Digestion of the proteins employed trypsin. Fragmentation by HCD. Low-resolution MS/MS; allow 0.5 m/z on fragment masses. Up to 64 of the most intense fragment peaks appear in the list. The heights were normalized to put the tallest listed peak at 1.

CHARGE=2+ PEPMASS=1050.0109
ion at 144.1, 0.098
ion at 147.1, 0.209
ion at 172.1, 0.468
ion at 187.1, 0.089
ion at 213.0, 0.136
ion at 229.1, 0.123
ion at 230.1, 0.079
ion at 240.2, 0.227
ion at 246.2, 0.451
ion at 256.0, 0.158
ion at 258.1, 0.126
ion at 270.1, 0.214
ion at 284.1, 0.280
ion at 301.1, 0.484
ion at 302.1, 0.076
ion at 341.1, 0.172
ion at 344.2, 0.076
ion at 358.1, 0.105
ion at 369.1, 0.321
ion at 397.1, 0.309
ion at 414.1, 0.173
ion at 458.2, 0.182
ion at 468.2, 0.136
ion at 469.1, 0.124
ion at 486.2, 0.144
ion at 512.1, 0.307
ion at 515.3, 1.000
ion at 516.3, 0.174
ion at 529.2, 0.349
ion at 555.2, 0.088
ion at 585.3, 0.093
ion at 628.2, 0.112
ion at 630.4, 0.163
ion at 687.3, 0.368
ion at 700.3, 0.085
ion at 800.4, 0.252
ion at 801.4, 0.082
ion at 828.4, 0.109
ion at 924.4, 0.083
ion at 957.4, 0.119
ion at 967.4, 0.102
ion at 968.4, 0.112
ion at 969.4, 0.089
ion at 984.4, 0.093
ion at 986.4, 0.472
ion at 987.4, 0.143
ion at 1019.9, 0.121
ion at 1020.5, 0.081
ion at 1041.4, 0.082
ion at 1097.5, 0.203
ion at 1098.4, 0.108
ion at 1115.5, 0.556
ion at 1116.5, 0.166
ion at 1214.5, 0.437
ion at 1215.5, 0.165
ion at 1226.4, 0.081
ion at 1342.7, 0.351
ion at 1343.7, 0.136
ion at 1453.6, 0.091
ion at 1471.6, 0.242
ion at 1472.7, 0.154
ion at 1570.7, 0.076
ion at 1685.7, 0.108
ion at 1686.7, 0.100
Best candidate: (+43.01)-QELDVEKVEGELGDGPDVK, likely
Annotation:
- a1+, 144.1
- y1+, 147.1
- b1+, 172.1
- y2-NH3+, 229.1
- y2+, 246.2
- b2-NH3+, 284.1
- b2+, 301.1
- y3-NH3+, 344.2
- b3-NH3+, 397.1
- b3+, 414.1
- y4+, 458.2
- b4-NH3+, 512.1
- y5+, 515.3
- y5+ iso1, 516.3
- b4+, 529.2
- b5+, 628.2
- y6+, 630.4
- y7+, 687.3
- y8+, 800.4
- y8+ iso1, 801.4
- b8-NH3+, 967.4
- y10-H2O+, 968.4
- b8+, 984.4
- y10+, 986.4
- y10+ iso1, 987.4
- y11-H2O+, 1097.5
- y11+, 1115.5
- y11+ iso1, 1116.5
- y12+, 1214.5
- y12+ iso1, 1215.5
- y13+, 1342.7
- y13+ iso1, 1343.7
- y14+, 1471.6
- y14+ iso1, 1472.7
- y15+, 1570.7
- y16+, 1685.7
- y16+ iso1, 1686.7